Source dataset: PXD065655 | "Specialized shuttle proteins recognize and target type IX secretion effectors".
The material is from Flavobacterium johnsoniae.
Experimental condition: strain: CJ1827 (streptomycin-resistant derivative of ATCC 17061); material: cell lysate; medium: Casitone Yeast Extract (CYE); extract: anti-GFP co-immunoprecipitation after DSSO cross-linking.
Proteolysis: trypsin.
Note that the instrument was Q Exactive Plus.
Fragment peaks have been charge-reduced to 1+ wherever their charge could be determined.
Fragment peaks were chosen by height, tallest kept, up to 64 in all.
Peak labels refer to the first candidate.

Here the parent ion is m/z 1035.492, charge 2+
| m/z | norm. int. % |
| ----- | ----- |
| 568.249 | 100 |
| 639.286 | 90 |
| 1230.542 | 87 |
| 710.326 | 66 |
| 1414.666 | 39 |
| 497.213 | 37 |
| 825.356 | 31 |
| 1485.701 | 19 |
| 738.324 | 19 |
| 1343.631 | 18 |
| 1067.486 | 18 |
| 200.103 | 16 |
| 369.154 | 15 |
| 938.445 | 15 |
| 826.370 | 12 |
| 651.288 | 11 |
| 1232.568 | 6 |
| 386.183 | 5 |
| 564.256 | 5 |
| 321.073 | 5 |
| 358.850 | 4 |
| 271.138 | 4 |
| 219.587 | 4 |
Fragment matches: {"y5+": 564.256, "y6+": 651.288, "y7+": 738.324, "y8+": 825.356, "y9+": 938.445, "y10+": 1067.486, "y11+": 1230.542, "y12+": 1343.631, "y13+": 1414.666, "y14+": 1485.701, "b3+": 386.183, "b3-NH3+": 369.154, "b4-NH3+": 497.213, "b5-NH3+": 568.249, "b6-NH3+": 639.286, "b7-NH3+": 710.326, "int AQ": 200.103, "int AQA": 271.138}
Candidate peptides:
1. QWAQAAAIYELSSSNSESK: 99%
Mods: none
Elemental formula: C89H136N24O33
Calculated monoisotopic mass: 2068.9702 Da
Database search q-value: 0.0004
From protein: Tetratricopeptide repeat-containing protein (SAMN05444388_1117, A0A1M5T6F1)
Residues: 398-416
Species: Flavobacterium johnsoniae
Measured neutral mass: 2068.969 Da
Stretches of unproven order: Q1-A3, Q4-A5, N15-K19